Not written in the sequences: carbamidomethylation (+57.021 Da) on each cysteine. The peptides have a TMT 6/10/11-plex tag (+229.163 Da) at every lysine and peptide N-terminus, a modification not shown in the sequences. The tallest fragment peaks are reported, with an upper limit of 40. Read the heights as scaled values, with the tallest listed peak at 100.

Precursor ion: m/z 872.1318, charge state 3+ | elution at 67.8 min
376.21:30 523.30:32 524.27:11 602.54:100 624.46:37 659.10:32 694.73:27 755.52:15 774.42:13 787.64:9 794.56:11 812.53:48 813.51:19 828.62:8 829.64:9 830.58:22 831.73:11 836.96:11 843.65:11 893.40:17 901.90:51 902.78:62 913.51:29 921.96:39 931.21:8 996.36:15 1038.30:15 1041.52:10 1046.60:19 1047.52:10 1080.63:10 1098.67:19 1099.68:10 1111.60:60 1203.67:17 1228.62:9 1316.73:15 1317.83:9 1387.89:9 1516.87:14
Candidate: LAM(ox)LGVAGNMLAEGQTGMTFK - 75%; or LAMLGVAGNM(ox)LAEGQTGMTFK - 25%
The peaks do not settle the modification site.
Species: Pelagomonas calceolata
What each peak is under the best match: y1 (376.21), y2 (523.30), y2 isotope (524.27), b10 2+ (602.54), y3 (624.46), b11 2+ (659.10), b12 2+ (694.73), y4 (755.52), b14 2+ (787.64), y5-H2O (794.56), y5 (812.53), y5 isotope (813.51), b6 (830.58), b6 isotope (831.73), b16 2+ (901.90), y6 (913.51), b18 2+ (996.36), y7 (1041.52), b19 2+ (1046.60), y8-H2O (1080.63), y8 (1098.67), y8 isotope (1099.68), b10 (1203.67), b11 (1316.73), b11 isotope (1317.83), b12 (1387.89), b13 (1516.87)

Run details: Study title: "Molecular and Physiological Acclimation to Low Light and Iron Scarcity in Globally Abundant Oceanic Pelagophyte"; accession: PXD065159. The analysed material came from Pelagomonas calceolata. Sample conditions: strain: CCMP1756; material: cells; medium: Aquil synthetic seawater; mixed conditions: iron replete, deplete and resupply at high and low light, day and night, plus pooled reference; fraction: 9. Cleaved with trypsin. Instrument: LTQ Orbitrap Velos; fragmentation: CID. MS2 resolution: low (0.5 m/z tolerance).